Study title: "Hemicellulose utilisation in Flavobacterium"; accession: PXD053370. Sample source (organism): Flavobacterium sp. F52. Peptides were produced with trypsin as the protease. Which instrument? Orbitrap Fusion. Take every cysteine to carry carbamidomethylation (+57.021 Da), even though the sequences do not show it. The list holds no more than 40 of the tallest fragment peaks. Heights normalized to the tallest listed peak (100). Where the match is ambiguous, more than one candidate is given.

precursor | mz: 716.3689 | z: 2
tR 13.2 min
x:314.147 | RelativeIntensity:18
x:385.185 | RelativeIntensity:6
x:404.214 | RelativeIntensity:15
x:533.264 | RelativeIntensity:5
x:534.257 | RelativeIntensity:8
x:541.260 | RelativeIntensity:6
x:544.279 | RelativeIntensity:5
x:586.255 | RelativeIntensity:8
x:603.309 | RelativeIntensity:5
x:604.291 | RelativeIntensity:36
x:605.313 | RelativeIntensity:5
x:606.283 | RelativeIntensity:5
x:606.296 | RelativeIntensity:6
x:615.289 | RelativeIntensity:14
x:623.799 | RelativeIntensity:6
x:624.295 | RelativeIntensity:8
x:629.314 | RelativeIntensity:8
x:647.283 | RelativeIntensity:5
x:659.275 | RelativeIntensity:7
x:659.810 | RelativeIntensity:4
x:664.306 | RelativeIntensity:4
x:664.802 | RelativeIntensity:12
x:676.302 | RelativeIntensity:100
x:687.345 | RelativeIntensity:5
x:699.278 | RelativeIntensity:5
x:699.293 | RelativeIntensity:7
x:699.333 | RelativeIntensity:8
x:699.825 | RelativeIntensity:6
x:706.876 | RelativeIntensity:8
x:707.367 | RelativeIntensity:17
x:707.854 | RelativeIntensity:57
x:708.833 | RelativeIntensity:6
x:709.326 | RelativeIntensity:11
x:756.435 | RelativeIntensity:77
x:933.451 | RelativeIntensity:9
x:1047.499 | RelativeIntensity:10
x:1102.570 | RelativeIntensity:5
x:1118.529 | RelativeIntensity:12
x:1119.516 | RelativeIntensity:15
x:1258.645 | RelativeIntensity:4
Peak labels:
* 756.44 = y6
* 676.30 = b5
* 629.31 = b10²⁺
* 659.28 = b5-NH3
* 707.37 = p-H2O²⁺
* 707.85 = p-NH3²⁺
Likeliest peptide: RFEQDPIQKDR
Probability correct: 0.60
Probably co-isolated: NAQANSEIAENAAK, charge 2, m/z 715.84; its peaks: b3 314.15, b4 385.19, b6 586.26, y6 603.31